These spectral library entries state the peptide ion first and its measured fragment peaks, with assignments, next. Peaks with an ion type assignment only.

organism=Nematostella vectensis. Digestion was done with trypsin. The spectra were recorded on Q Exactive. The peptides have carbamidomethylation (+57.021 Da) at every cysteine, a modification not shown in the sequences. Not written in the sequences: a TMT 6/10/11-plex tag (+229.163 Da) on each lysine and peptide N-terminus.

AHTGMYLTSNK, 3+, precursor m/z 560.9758
104.053	8 <imm M>,
110.071	3 <imm H>,
136.075	50 <imm Y>,
161.091	3 <int TS-CO>,
171.076	2 <int TS-H2O>,
187.143	2 <int LT-CO>,
189.086	2 <int TS>,
215.138	2 <int LT>,
219.636	3 <b2(2+)>,
230.169	41 <whole tag>,
273.212	2 <a1>,
301.206	5 <b1>,
355.185	2 <b5-H2O(2+)>,
376.274	33 <y1>,
410.270	9 <a2>,
438.265	9 <b2>,
473.291	3 <y2-NH3>,
490.317	20 <y2>,
521.302	7 <b3-H2O>,
539.312	11 <b3>,
543.782	2 <b8-H2O(2+)>,
577.348	32 <y3>,
578.322	25 <b4-H2O>,
596.333	100 <b4>,
660.385	2 <y4-H2O>,
678.395	37 <y4>,
699.378	36 <a5>,
709.362	1 <b5-H2O>,
727.373	65 <b5>,
773.469	2 <y5-H2O>,
791.479	9 <y5>,
862.441	26 <a6>,
890.436	23 <b6>,
954.541	3 <y6>,
1003.520	2 <b7>
Match confidence: very high, 99%

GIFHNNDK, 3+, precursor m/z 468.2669
110.071	100 <imm H>,
120.081	11 <imm F>,
230.169	28 <whole tag>,
252.108	3 <int HN>,
285.133	1 <int FH>,
287.190	6 <b1>,
372.279	10 <a2>,
376.274	22 <y1>,
400.274	30 <b2>,
491.301	10 <y2>,
514.259	1 <b7(2+)>,
519.348	12 <a3>,
547.342	52 <b3>,
588.317	2 <y3-NH3>,
605.344	11 <y3>,
656.405	8 <a4>,
684.400	13 <b4>,
702.359	7 <y4-NH3>,
719.386	12 <y4>,
770.449	1 <a5>,
798.443	10 <b5>,
839.418	3 <y5-NH3>,
856.444	3 <y5>,
895.458	1 <b6-NH3>,
1010.484	2 <b7-NH3>
Match confidence: very high, 99%

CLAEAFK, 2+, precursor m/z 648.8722
120.080	3 <imm F>,
230.169	100 <whole tag>,
362.204	17 <a1>,
376.274	27 <y1>,
390.199	41 <b1>,
475.288	8 <a2>,
503.283	18 <b2>,
523.341	17 <y2>,
546.325	3 <a3>,
574.320	19 <b3>,
594.379	23 <y3>,
675.366	5 <a4>,
703.361	30 <b4>,
705.410	2 <y4-H2O>,
723.420	14 <y4>,
746.403	2 <a5>,
774.398	21 <b5>,
794.457	21 <y5>,
893.472	3 <a6>,
907.540	15 <y6>,
921.465	9 <b6>
Match confidence: very high, 99%